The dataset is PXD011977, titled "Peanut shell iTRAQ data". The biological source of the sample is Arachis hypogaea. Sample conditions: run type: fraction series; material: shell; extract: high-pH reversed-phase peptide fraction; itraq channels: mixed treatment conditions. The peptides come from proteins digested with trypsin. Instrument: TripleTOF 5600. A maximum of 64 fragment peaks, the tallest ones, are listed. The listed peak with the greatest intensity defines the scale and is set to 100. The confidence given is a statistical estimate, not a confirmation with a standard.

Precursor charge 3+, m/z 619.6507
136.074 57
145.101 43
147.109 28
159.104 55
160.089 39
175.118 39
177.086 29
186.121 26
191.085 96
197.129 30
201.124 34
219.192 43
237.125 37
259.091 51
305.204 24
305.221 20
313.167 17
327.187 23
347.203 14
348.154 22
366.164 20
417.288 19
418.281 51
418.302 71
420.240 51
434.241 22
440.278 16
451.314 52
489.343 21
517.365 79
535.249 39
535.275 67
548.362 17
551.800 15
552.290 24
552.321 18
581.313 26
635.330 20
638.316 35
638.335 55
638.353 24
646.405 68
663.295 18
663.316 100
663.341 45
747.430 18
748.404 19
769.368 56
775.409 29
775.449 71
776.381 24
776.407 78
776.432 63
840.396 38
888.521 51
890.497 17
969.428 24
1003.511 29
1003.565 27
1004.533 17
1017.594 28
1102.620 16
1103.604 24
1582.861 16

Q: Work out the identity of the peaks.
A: 175.118 -> y1, 347.203 -> y3, 418.302 -> b1, 434.241 -> y4, 517.365 -> b2, 581.313 -> y5, 638.335 -> y6, 646.405 -> b3, 769.368 -> y7, 775.449 -> b4, 840.396 -> y8, 888.521 -> b5, 969.428 -> y9, 1017.594 -> b6

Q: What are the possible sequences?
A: [+304.2054]-LVEELEAMGFSTAR - 99%

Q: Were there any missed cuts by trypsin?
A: The peptide contains none.